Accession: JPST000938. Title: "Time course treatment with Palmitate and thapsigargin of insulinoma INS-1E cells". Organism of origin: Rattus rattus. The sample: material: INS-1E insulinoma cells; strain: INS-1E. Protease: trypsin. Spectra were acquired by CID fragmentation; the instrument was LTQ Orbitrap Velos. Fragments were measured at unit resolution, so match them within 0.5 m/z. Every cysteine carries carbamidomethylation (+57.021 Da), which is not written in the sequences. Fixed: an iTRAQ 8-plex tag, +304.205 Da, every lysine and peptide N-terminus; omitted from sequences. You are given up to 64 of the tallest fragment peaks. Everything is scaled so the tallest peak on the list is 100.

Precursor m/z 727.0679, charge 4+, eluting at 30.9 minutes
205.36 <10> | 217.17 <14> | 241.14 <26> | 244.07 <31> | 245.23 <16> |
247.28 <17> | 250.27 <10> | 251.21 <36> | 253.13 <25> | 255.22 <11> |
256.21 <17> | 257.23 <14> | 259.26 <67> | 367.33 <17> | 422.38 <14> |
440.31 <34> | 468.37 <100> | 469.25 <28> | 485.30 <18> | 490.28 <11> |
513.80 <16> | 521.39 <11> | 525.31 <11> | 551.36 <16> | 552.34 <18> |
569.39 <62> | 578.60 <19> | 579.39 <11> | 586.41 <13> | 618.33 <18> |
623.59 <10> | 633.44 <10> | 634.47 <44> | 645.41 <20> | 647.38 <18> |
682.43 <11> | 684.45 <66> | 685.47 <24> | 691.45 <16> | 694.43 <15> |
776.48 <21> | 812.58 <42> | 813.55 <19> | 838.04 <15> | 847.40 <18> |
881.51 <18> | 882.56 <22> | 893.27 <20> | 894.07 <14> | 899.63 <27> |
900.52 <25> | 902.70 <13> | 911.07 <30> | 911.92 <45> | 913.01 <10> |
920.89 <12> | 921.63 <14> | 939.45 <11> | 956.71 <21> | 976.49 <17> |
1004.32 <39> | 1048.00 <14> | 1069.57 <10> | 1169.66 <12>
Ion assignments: y3 = 440.31, b1 = 468.37, b1 13C = 469.25, y8^2 = 513.80, b2-H2O = 551.36, b2 = 569.39, y9^2 = 578.60, b3 = 684.45, b3 13C = 685.47, b4 = 812.58, b4 13C = 813.55, b5-H2O = 881.51, b5 = 899.63, y14^2 = 911.07, y7 or b6-NH3 = 939.45, y16^2 = 1004.32
Likeliest peptide: YTDQSGEEEEDYESEEQIQHR (almost certain)
Calculated mass: 2904.2476 Da | Precursor mass error: -1.8 ppm | Share of listed intensity explained: 38% | Cleavages seen: 9 of 20 | Measured neutral mass: 2904.242 Da